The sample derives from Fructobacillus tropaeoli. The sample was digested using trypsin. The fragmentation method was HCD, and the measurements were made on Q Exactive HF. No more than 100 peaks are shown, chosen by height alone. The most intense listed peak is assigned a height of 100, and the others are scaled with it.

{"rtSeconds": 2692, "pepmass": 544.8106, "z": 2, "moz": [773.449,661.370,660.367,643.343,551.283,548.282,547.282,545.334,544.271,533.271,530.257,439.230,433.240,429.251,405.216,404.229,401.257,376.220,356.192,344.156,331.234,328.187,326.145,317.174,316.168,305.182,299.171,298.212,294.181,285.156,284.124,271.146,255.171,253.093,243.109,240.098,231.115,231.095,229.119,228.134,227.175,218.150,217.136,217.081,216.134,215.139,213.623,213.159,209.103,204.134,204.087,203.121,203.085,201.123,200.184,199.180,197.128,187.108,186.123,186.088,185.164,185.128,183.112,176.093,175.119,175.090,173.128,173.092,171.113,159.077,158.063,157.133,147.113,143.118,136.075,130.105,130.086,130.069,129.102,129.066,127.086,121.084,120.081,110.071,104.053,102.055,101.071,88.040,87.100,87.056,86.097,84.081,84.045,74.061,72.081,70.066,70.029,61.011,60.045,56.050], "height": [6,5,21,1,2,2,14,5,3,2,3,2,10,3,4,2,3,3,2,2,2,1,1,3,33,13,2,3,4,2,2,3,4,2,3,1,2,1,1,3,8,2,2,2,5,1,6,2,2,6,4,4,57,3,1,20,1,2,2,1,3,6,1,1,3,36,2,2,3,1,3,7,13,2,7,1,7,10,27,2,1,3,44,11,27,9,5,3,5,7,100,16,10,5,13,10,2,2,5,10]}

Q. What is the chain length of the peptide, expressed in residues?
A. 11 amino acid residues.

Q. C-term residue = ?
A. Residue: lysine (K).

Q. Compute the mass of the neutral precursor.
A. Result 1087.607 Da; calc: (m/z − 1.00728) × 2.

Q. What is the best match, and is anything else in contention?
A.
#1 MALIINGATGK, probability 99%

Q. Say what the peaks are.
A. 74.061 is immonium T | 84.081 is immonium K-NH3 | 86.097 is immonium L/I | 87.056 is immonium N | 87.100 is immonium L/I 13C | 101.071 is GA-CO internal | 104.053 is immonium M | 129.066 is GA internal | 129.102 is y1-H2O | 130.086 is y1-NH3 | 130.105 is y1-H2O 13C | 147.113 is y1 | 157.133 is AL-CO internal | 159.077 is TG internal | 173.092 is AT internal | 175.090 is a2 | 176.093 is a2 13C | 185.128 is AL internal | 186.123 is y2-H2O | 187.108 is y2-NH3 | 199.180 is LI-CO internal | 200.184 is LI-CO internal 13C | 203.085 is b2 | 204.087 is b2 13C | 204.134 is y2 | 227.175 is LI internal | 228.134 is IN internal | 243.109 is NGA internal | 285.156 is ING internal | 298.212 is ALI internal | 305.182 is y3 | 316.168 is b3 | 317.174 is b3 13C | 344.156 is NGAT internal | 356.192 is INGA internal | 376.220 is y4 | 401.257 is a4 | 429.251 is b4 | 433.240 is y5 | 530.257 is y6-NH3 | 547.282 is y6 | 548.282 is y6 13C | 643.343 is y7-NH3 | 660.367 is y7 | 661.370 is y7 13C | 773.449 is y8

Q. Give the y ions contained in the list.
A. y1, y2, y3, y4, y5, y6, y7 and y8.

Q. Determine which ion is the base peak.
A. Peak at m/z 86.097, assigned immonium L/I: the immonium ion of leucine or isoleucine.

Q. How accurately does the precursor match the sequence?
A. Since the calculated m/z is 544.8103, the error works out to +0.6 ppm.